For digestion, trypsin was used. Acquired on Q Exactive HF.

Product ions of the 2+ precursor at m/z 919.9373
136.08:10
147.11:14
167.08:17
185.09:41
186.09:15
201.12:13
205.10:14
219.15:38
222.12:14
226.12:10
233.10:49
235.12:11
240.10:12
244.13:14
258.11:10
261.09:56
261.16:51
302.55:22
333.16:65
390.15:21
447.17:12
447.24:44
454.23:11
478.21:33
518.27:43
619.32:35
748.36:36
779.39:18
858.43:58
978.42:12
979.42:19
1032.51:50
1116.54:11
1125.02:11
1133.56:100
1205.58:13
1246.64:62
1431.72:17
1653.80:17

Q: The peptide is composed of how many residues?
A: The peptide has 16 residues.

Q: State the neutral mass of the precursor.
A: 1837.860 Da, which is the difference m/z − 1.00728 multiplied by 2.

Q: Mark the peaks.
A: 147.11 [y1 +K]; 261.16 [y2 +N]; 447.24 [y3 +W]; 518.27 [y4 +A]; 619.32 [y5 +T]; 748.36 [y6 +E]; 1032.51 [y9 +NGL]; 1133.56 [y10 +T]; 1246.64 [y11 +L]; 1431.72 [y13 +GQ]; 261.09 [b2 +EM]; 244.13 [y2-NH3]; 1116.54 [y10-NH3]; 390.15 [b3-H2O]; 447.17 [b4-H2O]; 233.10 [a2]; 186.09 [internal-GQ]; 205.10 [internal-FG]; 333.16 [internal-FGQ]

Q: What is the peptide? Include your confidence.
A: EMFGQLTNGLETAWNK
Assignment confidence: confident
Alternatives: none found

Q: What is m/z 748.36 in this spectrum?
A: The ion y6 gives the peak at m/z 748.36; it corresponds to the last 6 residues (ETAWNK), charge 1+.

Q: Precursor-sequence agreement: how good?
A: Since the calculated m/z is 919.9407, the error works out to -3.7 ppm.